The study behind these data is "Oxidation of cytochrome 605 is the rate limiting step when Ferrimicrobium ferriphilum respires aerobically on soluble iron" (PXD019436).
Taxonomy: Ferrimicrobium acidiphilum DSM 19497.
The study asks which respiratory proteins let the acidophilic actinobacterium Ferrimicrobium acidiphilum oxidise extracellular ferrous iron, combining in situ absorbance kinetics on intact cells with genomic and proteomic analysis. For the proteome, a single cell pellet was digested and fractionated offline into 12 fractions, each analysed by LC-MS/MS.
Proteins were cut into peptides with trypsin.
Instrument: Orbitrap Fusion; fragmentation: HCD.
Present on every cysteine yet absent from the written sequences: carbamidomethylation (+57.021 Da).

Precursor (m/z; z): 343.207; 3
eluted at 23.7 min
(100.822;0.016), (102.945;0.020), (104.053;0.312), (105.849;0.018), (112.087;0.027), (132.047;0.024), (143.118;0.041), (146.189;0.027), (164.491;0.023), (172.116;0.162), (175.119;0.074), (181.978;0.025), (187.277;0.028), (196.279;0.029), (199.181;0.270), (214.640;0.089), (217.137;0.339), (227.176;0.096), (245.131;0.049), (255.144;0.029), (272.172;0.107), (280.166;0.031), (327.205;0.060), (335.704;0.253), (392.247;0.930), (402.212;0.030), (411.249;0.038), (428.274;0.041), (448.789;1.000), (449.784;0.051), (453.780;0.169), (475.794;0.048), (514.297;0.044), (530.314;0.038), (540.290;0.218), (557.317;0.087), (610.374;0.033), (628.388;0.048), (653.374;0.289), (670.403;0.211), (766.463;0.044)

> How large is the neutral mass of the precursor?
In daltons, 1026.599, from (m/z − 1.00728) × 3.

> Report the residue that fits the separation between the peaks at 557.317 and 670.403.
Spacing 113.086 -> leucine or isoleucine (L/I), residue mass 113.084.

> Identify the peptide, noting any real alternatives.
MLIIQ(deam)RPR - confident

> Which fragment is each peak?
* 448.789 = y7 2+
* 392.247 = y6 2+
* 217.137 = a2
* 104.053 = M immonium
* 653.374 = y5-NH3
* 199.181 = internal-LI-CO
* 335.704 = y5 2+
* 540.290 = y4-NH3
* 670.403 = y5
* 272.172 = y2
* 227.176 = internal-LI
* 214.640 = y3 2+
* 557.317 = y4
* 175.119 = y1
* 245.131 = b2
* 766.463 = y6-NH3
* 428.274 = y3
* 411.249 = y3-NH3
* 255.144 = y2-NH3
* 112.087 = R-NH3 immonium

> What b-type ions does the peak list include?
b2.

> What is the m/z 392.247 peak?
The m/z 392.247 peak is y6 2+, meaning the last 6 residues (IIQRPR), charge 2+.